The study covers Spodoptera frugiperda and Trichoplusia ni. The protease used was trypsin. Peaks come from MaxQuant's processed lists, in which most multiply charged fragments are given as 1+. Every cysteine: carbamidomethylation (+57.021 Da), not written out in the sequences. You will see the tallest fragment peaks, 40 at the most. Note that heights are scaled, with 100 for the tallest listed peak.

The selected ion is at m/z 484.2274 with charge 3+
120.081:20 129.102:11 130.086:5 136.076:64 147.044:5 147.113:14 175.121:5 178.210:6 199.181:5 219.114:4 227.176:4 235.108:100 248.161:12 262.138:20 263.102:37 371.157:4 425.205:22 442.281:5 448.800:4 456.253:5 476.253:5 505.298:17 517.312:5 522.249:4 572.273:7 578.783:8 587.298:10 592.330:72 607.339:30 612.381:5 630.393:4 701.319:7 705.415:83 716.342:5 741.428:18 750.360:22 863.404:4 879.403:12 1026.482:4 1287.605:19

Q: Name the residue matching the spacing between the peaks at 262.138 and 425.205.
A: Difference 163.067, in line with tyrosine (Y) (residue mass 163.063).

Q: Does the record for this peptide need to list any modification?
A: None.

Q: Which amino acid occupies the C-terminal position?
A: It is lysine (K).

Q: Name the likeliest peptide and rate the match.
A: YMRALDEFYDK
How sure: firm

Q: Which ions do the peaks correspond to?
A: 120.081 [Imm-F], 129.102 [y1-H2O], 130.086 [y1-NH3], 136.076 [Imm-Y], 147.113 [y1], 262.138 [y2], 425.205 [y3], 522.249 [b4], 572.273 [y4], 578.783 [y9^2+], 701.319 [y5], 750.360 [b6], 879.403 [b7], 1026.482 [b8], 1287.605 [y10]

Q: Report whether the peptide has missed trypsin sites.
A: The chain stayed uncut after R3, which makes 1.

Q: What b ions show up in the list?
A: b4, b6, b7 and b8.

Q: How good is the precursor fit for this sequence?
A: m/z (calc) = 484.2272; error = +0.4 ppm.